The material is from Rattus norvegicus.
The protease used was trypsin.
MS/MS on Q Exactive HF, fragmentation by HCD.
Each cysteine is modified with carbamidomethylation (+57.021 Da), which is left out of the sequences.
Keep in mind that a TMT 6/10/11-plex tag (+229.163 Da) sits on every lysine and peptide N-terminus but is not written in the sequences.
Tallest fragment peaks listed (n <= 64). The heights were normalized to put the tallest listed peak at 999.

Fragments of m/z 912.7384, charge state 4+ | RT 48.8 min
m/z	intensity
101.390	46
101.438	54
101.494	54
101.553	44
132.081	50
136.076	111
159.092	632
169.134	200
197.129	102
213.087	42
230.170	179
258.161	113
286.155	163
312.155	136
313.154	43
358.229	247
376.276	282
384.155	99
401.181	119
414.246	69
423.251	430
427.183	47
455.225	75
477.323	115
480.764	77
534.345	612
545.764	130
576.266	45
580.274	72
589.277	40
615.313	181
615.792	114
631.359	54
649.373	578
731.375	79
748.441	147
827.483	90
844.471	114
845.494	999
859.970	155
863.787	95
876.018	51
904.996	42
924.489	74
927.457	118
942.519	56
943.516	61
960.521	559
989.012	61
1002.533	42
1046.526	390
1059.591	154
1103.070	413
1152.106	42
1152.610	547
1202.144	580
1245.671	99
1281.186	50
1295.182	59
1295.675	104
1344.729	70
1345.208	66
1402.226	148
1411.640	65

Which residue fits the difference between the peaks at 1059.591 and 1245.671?
Subtraction gives 186.080, which matches the residue mass of tryptophan (W) (186.079).

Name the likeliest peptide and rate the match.
QPCPSQYSAIKEEDLVVWVDPVDGTK - very high

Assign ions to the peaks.
845.494 → y6
159.092 → immonium W
534.345 → y3
1202.144 → b17²⁺
649.373 → y4
960.521 → y7
1152.610 → b16²⁺
423.251 → y6²⁺
1103.070 → b15²⁺
1046.526 → b14²⁺
376.276 → y1
358.229 → b1
169.134 → internal PV-CO
615.313 → b3
230.170 → intact tag
286.155 → internal VW
859.970 → b11²⁺
1059.591 → y8
1402.226 → b20²⁺
748.441 → y5
312.155 → internal VDP
401.181 → internal WVD
927.457 → b6
477.323 → y2
258.161 → internal VW-CO
136.076 → immonium Y
1295.675 → b18²⁺ isotope
197.129 → internal PV
1245.671 → y9
827.483 → y6-H2O
731.375 → internal KEED
480.764 → y7²⁺
924.489 → b12²⁺
1344.729 → y10
414.246 → y6-H2O²⁺
943.516 → y7-H2O isotope
989.012 → b13²⁺
1295.182 → b18²⁺
942.519 → y7-H2O
631.359 → y4-H2O
427.183 → internal DPVD
213.087 → internal DP

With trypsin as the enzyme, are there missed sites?
1 missed: after K11.